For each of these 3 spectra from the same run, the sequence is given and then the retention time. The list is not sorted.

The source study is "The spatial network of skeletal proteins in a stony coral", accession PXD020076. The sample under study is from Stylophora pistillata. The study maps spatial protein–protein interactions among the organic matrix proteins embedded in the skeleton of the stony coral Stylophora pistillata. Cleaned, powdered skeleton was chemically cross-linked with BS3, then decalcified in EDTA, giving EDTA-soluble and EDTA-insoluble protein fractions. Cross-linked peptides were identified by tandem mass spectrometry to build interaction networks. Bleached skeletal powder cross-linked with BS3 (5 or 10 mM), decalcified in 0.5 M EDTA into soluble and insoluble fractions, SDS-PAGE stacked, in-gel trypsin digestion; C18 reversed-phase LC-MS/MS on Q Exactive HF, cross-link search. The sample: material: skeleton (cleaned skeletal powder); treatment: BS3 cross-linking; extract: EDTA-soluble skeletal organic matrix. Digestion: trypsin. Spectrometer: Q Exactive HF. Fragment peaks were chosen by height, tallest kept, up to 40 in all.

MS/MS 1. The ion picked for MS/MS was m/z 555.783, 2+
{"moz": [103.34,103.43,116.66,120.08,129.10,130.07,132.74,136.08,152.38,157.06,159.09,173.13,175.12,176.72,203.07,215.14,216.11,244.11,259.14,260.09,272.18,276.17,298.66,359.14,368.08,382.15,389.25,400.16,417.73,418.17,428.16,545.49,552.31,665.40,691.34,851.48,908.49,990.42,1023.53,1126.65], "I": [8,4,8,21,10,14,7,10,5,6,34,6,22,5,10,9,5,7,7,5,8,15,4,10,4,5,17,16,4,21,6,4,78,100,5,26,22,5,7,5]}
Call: SN(deam)GWLYITR
Match probability: 99%
Ions assigned: [(175.12, "y_1"), (276.17, "y_2"), (389.25, "y_3"), (552.31, "y_4"), (665.40, "y_5"), (851.48, "y_6"), (908.49, "y_7"), (1023.53, "y_8"), (203.07, "b_2"), (260.09, "b_3"), (259.14, "y_2-NH3"), (417.73, "y_6-NH3^2"), (428.16, "b_4-H2O"), (215.14, "internal IT"), (216.11, "internal GW-CO"), (244.11, "internal GW"), (359.14, "internal N(deam)GW"), (136.08, "imm Y"), (159.09, "imm W")]
RT (min): 81.7

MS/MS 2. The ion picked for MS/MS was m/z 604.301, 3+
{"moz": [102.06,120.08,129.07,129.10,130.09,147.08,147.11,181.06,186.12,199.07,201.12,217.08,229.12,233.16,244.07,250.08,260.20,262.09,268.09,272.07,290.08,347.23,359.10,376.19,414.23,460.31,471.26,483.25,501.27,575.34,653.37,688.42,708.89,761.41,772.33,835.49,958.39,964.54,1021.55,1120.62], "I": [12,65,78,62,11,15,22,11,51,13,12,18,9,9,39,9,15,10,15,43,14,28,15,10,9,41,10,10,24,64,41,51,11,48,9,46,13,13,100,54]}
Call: EC(cam)SEGKVGEFLDLSLK
Match probability: 99%
Ions assigned: [(147.11, "y_1"), (260.20, "y_2"), (347.23, "y_3"), (460.31, "y_4"), (575.34, "y_5"), (688.42, "y_6"), (835.49, "y_7"), (964.54, "y_8"), (1021.55, "y_9"), (1120.62, "y_10"), (653.37, "y_12^2"), (761.41, "y_14^2"), (290.08, "b_2"), (129.10, "y_1-H2O"), (130.09, "y_1-NH3"), (708.89, "y_13-H2O^2"), (272.07, "b_2-H2O"), (359.10, "b_3-H2O"), (772.33, "b_7-H2O"), (958.39, "b_9-H2O"), (102.06, "a_1"), (262.09, "a_2"), (186.12, "internal GK"), (199.07, "internal SE-H2O"), (201.12, "internal LS"), (217.08, "internal SE"), (229.12, "internal LD"), (376.19, "internal FLD"), (414.23, "internal EGKV"), (120.08, "imm F")]
RT (min): 91.5

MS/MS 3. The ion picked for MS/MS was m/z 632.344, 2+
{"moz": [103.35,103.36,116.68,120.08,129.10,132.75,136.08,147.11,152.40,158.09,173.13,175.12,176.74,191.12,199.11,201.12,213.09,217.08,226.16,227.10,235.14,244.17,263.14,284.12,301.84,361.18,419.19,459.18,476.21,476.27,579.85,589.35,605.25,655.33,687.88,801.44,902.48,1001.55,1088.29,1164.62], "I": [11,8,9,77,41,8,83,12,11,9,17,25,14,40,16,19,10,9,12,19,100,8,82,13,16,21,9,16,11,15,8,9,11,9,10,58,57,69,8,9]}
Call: VYVTPDITLN(deam)K
Match probability: 95%
Ions assigned: [(147.11, "y_1"), (476.27, "y_4"), (589.35, "y_5"), (801.44, "y_7"), (902.48, "y_8"), (1001.55, "y_9"), (1164.62, "y_10"), (263.14, "b_2"), (129.10, "y_1-H2O"), (235.14, "a_2"), (173.13, "internal VT-CO"), (199.11, "internal TP"), (201.12, "internal VT"), (213.09, "internal PD"), (655.33, "internal PDITLN(deam)"), (136.08, "imm Y")]
RT (min): 73.3